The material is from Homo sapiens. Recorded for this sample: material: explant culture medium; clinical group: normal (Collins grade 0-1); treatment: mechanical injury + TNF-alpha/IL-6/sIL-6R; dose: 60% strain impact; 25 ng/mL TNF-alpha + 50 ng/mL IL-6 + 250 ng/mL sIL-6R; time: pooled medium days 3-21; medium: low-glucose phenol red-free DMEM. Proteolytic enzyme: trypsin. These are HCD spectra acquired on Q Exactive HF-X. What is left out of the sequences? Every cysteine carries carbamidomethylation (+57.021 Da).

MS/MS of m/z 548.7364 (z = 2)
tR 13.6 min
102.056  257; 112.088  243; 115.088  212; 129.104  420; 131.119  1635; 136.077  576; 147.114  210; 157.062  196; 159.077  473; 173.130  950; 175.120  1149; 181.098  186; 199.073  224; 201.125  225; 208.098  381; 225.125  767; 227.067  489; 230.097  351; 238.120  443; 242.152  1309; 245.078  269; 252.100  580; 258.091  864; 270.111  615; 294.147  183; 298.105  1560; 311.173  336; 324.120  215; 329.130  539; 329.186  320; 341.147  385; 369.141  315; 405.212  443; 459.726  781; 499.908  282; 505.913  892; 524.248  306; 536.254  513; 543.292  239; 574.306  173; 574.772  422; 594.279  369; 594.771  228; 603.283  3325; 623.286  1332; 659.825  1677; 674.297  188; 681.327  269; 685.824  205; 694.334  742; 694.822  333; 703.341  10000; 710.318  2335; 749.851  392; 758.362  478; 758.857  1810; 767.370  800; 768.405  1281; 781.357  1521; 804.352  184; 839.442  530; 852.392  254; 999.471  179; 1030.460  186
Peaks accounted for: 175.120 y1 +R, 405.212 y3 +TE, 536.254 y4 +M, 623.286 y5 +S, 710.318 y6 +S, 781.357 y7 +A, 852.392 y8 +A, 245.078 b2 +EN[+0.9840], 227.067 b2-H2O, 298.105 b3-H2O, 369.141 b4-H2O, 102.056 a1, 112.088 Imm-R-NH3
Best candidate: EN[+0.9840]AASSMTER
ID confidence: very high, 98%
Elemental formula: C41H69N13O20S
Monoisotopic mass: 1095.4503 Da
Error: +7.3 ppm
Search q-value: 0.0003
From protein: Collagenase 3 (MMP13, P45452)
Taxon: Homo sapiens
Precursor neutral mass: 1095.458 Da
Residues whose order the peaks leave open: E1-N2, T8-E9